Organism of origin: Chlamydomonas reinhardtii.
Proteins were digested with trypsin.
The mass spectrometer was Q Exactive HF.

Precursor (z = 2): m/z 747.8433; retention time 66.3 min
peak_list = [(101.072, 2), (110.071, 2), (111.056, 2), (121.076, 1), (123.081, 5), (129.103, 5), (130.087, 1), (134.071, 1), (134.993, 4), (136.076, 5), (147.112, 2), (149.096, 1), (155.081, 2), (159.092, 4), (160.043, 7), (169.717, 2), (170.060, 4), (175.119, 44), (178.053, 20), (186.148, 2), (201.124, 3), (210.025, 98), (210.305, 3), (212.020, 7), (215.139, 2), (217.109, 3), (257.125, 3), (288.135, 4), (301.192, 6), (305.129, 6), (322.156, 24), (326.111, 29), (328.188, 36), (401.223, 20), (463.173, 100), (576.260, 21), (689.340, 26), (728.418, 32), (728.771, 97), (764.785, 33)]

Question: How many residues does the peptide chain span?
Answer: Residue count: 11.

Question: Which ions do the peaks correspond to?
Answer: 175.119: y1, 326.111: y2, 463.173: y3, 576.260: y4, 689.340: y5, 322.156: a2, 101.072: immonium Q, 110.071: immonium H, 136.076: immonium Y, 159.092: immonium W

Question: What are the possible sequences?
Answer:
- WYQQAELIHC[+47.9847]R [0.90]

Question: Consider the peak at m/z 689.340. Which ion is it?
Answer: That's y5 at m/z 689.340, in other words the last 5 residues (LIHCR), charge 1+.

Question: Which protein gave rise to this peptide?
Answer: Chlorophyll a-b binding protein, chloroplastic (LhcI-4, Q75VY7), residues 68 to 78.

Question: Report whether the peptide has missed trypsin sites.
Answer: There are none.

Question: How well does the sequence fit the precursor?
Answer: m/z calculated: 747.8434. Resulting error: -0.1 ppm.